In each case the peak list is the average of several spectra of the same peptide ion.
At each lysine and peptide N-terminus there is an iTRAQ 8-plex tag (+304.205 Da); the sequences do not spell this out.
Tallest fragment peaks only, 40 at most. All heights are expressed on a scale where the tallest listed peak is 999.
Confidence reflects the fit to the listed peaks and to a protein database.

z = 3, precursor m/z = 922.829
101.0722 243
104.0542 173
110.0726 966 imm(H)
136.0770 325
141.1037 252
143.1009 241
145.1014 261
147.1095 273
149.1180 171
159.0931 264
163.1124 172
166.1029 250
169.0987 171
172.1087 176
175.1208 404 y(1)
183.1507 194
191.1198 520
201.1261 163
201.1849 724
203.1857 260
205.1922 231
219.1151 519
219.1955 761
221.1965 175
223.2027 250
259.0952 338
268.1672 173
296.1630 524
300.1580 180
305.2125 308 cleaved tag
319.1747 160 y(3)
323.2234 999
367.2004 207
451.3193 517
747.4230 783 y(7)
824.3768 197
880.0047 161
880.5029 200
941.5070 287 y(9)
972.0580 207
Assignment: Q[-17.0265]ALADDNLALAESLLGHPFAISGR (about even, 60%); alternatively none of these (about even, 40%)

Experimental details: The biological source of the sample is Escherichia coli. Fragmentation type: HCD.